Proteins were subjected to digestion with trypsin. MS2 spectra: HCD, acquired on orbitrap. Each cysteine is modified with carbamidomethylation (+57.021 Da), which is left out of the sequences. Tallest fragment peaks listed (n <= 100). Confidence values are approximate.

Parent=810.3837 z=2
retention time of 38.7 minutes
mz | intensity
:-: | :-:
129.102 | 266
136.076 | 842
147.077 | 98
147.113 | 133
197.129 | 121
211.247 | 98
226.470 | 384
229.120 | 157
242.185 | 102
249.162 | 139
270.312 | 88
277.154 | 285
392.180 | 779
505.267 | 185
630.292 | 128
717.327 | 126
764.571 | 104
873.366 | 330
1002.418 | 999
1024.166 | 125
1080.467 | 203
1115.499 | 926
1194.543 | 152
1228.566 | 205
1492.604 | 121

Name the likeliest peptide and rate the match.
LDYLIENEYYER, 0.99

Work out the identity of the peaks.
y_4 (630.292), y_6 (873.366), y_7 (1002.418), y_8 (1115.499), y_9 (1228.566), b_2 (229.120), b_3 (392.180), b_4 (505.267), internal-YL (277.154), imm Y (136.076)

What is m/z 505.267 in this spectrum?
For m/z 505.267, the assignment is b_4: the first 4 residues (LDYL), charge 1+.

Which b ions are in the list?
b2, b3 and b4.

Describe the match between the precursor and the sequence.
The calculated m/z comes out at 810.3830, for an error of +0.8 ppm.